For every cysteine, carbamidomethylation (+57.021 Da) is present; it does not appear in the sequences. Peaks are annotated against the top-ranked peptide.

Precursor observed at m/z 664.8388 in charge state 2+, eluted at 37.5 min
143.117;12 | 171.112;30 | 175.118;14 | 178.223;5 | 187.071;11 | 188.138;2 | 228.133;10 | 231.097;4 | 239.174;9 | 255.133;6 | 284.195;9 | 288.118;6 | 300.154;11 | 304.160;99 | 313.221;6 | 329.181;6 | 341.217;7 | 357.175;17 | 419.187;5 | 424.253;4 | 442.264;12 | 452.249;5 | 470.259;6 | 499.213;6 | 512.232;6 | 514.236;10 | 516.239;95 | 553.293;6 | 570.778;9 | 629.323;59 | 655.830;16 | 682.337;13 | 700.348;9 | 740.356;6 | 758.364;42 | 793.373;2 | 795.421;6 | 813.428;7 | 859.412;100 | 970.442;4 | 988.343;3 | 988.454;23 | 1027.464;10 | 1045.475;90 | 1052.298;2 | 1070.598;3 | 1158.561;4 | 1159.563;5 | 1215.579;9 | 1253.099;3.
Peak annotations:
143.12  a2
171.11  b2
175.12  y1
187.07  int GE
228.13  int GLG
231.10  int ET
284.20  b3
288.12  int GET
300.15  int LGE
304.16  y2
313.22  a4
341.22  b4
357.18  int GLGE
419.19  y3
442.26  a5
452.25  b5-H2O
470.26  b5
499.21  y4-NH3
514.24  y9-H2O^2+
516.24  y4
553.29  b6-H2O
570.78  y10-H2O^2+
629.32  y5
655.83  prec-H2O^2+
682.34  b7-H2O
700.35  b7
740.36  y6-H2O
758.36  y6
795.42  b8-H2O
813.43  b8
859.41  y7
970.44  y8-H2O
988.45  y8
1027.46  y9-H2O
1045.48  y9
1158.56  y10
1159.56  y10 isotope
1215.58  y11
Putative IDs:
1) LGLGETELPDER (99%)
Molecular formula: C56H93N15O22
Calculated mass: 1327.6620 Da
Intensity explained: 94%
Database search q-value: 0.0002
Protein: Trehalose monomycolate exporter MmpL3 (mmpL3, A0QP27)
Residues: 749-760

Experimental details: In terms of species, the sample is from Mycolicibacterium smegmatis. Recorded for this sample: material: cells; genotype: CarD-FLAG; treatment: anhydrotetracycline induction; dose: 1 ng/mL anhydrotetracycline; time: stationary phase (24 h); medium: Middlebrook 7H9 with 0.2% glycerol and 0.05% Tween 80; extract: anti-FLAG immunoprecipitation eluate. The digesting enzyme was trypsin. Instrument = Orbitrap Fusion Lumos; fragmentation = HCD.